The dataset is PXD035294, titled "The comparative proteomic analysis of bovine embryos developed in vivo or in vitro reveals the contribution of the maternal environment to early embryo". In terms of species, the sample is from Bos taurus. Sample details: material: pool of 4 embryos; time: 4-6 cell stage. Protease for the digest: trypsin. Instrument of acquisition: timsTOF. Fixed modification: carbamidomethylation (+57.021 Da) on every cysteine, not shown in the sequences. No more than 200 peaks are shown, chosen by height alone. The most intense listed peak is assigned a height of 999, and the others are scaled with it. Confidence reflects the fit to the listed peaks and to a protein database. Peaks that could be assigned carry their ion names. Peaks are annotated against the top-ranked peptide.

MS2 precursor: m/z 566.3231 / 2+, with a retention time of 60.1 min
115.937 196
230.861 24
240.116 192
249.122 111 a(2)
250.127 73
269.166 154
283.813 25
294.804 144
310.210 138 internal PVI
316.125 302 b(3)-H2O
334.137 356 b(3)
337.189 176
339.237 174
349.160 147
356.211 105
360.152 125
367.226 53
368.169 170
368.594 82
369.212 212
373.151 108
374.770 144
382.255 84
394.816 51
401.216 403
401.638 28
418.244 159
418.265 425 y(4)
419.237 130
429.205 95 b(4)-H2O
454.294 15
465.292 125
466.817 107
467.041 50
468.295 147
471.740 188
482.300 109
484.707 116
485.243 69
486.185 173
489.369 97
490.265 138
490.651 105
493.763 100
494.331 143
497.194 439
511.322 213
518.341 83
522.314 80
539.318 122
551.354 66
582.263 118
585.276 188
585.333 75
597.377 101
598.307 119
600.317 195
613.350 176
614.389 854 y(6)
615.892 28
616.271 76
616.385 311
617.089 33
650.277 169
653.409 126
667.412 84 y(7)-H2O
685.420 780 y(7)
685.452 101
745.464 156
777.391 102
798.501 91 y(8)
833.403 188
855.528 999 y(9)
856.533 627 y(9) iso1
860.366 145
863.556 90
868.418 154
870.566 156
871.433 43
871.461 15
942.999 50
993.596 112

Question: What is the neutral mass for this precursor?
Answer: 1130.632 Da, which is the difference m/z − 1.00728 multiplied by 2.

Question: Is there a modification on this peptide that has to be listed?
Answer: No, none.

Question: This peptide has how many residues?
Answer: Number of residues: 11.

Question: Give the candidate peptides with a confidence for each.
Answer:
1) EFGIAPVITGK (prob. 0.99)

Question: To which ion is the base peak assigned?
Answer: m/z 855.528 is due to y(9), that is, the last 9 residues (GIAPVITGK), charge 1+.

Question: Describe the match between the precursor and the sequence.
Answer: Compared with the calculated m/z (566.3241), the error amounts to -1.7 ppm.

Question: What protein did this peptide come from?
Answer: [F-actin]-monooxygenase MICAL2 (MICAL2, F1MF74), residues 587 to 597.

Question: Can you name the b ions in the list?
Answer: b3.